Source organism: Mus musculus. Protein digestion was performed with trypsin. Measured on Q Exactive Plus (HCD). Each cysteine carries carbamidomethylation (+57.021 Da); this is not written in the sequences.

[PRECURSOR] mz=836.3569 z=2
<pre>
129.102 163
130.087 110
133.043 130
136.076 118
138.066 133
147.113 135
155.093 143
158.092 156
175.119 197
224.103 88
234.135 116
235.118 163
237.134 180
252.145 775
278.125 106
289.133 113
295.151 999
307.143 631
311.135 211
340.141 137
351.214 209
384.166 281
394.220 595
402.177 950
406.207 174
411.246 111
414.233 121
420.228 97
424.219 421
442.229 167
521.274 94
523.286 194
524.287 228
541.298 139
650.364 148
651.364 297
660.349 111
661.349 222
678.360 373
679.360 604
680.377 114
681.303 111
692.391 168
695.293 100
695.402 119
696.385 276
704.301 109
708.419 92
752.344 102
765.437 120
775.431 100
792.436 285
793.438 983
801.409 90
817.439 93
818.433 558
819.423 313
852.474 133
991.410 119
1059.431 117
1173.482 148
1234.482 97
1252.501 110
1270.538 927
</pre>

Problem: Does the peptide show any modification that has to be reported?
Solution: No modification to report.

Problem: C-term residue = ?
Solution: K, that is, lysine.

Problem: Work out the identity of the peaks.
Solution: 147.113 [y1+ +K] | 307.143 [y2+ +C] | 420.228 [y3+ +I] | 521.274 [y4+ +T] | 681.303 [y5+ +C] | 752.344 [y6+ +A] | 1173.482 [y9+ +NCF] | 1270.538 [y10+ +P] | 704.301 [y11++ +H] | 402.177 [b3+ +TYH] | 991.410 [b8+] | 129.102 [y1-H2O+] | 130.087 [y1-NH3+] | 289.133 [y2-H2O+] | 695.293 [y11-H2O++] | 384.166 [b3-H2O+] | 1234.482 [b10-H2O+] | 133.043 [imm C(cam)] | 136.076 [imm Y]

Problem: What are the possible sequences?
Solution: TYHPNCFACTICK
Estimated probability: 99%
Next best: none

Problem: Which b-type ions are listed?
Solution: b3 and b8.

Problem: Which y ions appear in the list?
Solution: y1, y2, y3, y4, y5, y6, y9, y10 and y11.